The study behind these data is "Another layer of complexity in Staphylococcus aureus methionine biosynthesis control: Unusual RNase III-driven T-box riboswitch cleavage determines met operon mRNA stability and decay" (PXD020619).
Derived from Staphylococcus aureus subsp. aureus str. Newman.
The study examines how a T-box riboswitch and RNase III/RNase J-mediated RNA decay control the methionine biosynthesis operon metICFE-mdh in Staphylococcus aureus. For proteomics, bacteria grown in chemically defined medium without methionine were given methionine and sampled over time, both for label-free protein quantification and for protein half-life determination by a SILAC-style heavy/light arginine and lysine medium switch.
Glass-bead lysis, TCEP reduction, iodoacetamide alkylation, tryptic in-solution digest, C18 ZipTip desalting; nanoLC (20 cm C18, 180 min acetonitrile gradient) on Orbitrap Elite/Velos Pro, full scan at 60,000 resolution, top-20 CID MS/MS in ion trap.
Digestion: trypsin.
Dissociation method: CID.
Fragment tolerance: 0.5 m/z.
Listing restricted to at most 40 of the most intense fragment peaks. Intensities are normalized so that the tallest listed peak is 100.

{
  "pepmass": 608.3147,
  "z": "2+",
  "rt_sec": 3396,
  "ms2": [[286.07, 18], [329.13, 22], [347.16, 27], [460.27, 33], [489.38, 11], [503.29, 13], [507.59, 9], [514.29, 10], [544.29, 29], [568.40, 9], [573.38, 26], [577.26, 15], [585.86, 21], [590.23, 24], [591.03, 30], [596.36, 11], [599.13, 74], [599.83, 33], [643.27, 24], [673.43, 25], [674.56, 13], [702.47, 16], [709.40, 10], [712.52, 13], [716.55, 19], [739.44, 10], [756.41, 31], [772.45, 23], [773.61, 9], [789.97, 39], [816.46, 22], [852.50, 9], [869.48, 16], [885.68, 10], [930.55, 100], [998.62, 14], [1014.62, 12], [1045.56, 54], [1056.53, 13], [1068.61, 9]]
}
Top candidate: [Carbamidomethyl]-LDNNEIIEAK
How sure: 0.85
Other contenders: nothing close
Formula: C51H86N14O20
Calculated monoisotopic mass: 1214.6143 Da
Intensity explained: 53%
Bonds covered: 8 of 9
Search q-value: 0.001
Source protein: Small ribosomal subunit protein bS1 (rpsA, Q99U14)
Location: 105-114
Neutral mass: 1214.615 Da
Residues whose order the peaks leave open: A9-K10
Fragment annotation: {"y3+": 347.16, "y4+": 460.27, "y5+": 573.38, "y6+": 702.47, "y7+": 816.46, "y8+": 930.55, "y9+": 1045.56, "b2+": 286.07, "b4+": 514.29, "b5+": 643.27, "b6+": 756.41, "b7+": 869.48, "b8+": 998.62, "b6-NH3+": 739.44, "b7-NH3+": 852.50, "p-H2O++": 599.13}